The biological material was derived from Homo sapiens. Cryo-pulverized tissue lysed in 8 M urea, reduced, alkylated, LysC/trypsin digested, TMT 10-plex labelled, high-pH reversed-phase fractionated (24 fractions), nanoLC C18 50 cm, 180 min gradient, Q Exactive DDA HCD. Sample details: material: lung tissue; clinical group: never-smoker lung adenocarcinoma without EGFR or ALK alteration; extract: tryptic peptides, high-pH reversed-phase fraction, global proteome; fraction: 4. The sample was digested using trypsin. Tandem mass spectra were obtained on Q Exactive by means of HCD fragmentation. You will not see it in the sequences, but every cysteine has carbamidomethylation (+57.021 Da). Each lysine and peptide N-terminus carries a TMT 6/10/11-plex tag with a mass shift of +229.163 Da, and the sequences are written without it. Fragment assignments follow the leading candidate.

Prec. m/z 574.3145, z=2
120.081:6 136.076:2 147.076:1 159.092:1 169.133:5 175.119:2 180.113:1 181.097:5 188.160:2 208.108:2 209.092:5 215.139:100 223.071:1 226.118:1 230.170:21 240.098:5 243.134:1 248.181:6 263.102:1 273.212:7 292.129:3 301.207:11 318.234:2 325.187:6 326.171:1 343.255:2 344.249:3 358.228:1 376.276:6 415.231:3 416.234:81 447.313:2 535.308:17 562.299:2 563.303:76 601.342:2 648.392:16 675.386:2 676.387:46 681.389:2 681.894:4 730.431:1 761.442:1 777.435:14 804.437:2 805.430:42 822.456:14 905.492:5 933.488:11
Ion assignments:
215.14 y2
301.21 b1
416.23 b2
563.30 b3
676.39 b4
805.43 b5
933.49 b6
325.19 y3-18
326.17 y3-17
273.21 a1
535.31 a3
648.39 a4
777.44 a5
905.49 a6
226.12 internal QP
243.13 internal LE
263.10 internal DF
120.08 imm F
230.17 intact tag
Top candidate: ADFLEQPV (0.98)
Chemical formula: C50[13C]4H83N10[15N]O16
Share of listed intensity explained: 83%
Bonds covered: 6 of 7
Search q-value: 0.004
Source protein: Band 3 anion transport protein (SLC4A1, P02730)
Neutral mass: 1146.614 Da
Peptide ends: one end was not made by the enzyme
Order not shown by the fragments: P7-V8